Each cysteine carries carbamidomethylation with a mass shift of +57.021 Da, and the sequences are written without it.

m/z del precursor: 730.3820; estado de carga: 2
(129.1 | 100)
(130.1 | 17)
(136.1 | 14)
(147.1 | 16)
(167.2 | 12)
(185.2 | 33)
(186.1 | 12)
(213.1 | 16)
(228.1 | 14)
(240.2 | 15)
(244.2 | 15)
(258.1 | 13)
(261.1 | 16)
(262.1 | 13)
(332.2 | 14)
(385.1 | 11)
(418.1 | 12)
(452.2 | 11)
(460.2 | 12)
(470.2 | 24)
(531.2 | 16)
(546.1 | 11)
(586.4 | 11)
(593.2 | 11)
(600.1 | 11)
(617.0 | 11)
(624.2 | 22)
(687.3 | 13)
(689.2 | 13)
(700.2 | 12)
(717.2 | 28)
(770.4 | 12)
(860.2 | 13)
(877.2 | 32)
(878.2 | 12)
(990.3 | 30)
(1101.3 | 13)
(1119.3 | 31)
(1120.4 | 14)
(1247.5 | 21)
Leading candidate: IVKEICGEAQANK
Est. probability: 0.99
Modifications: only the fixed ones
Formula: C61H106N18O21S
Theoretical neutral mass: 1458.7501 Da
Peak labels:
| m/z | ion |
|---|---|
| 147.1 | y1 |
| 261.1 | y2 |
| 332.2 | y3 |
| 460.2 | y4 |
| 531.2 | y5 |
| 717.2 | y7 |
| 877.2 | y8 |
| 990.3 | y9 |
| 1119.3 | y10 |
| 1247.5 | y11 |
| 624.2 | y11^2 |
| 213.1 | b2 |
| 470.2 | b4 |
| 129.1 | y1-H2O |
| 700.2 | y7-NH3 |
| 860.2 | y8-NH3 |
| 452.2 | b4-H2O |
| 185.2 | a2 |
| 878.2 | y8 M+1 |
| 1120.4 | y10 M+1 |

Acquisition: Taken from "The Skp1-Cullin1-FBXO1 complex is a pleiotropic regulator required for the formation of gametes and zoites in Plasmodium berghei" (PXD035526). The sample is from Plasmodium berghei anka. Fragments were measured at unit resolution, so match them within 0.5 m/z.